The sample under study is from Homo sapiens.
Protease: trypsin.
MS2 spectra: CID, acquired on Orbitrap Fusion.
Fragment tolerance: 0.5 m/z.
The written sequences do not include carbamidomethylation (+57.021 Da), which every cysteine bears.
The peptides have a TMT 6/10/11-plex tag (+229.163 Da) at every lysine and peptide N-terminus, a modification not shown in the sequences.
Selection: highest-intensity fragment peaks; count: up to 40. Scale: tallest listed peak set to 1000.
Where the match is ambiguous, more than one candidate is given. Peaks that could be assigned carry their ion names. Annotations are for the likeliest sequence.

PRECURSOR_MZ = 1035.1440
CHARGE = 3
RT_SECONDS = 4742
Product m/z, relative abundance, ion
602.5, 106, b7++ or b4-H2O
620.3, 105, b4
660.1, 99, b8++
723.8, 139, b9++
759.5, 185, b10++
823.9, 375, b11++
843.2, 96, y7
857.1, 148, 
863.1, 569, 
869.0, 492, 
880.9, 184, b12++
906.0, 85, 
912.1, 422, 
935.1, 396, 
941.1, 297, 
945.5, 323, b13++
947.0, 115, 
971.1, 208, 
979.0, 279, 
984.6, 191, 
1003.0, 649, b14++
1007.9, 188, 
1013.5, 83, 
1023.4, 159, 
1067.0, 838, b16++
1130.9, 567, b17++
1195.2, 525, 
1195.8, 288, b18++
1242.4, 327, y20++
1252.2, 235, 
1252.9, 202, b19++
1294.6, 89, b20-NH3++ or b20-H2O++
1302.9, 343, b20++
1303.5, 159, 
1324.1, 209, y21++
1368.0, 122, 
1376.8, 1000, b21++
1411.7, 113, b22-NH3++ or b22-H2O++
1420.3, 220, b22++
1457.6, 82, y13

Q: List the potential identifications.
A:
- AGVYPEKDQAENEDGAQENTFSMD - 0.99

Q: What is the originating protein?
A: Dynamin-2 (DNM2, P50570), residues 623 to 646.

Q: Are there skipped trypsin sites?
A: 1 missed: after K7.

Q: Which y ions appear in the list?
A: y7, y13, y20 and y21.

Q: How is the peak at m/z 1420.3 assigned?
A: That peak, m/z 1420.3, is b22++: the first 22 residues (AGVYPEKDQAENEDGAQENTFS), charge 2+.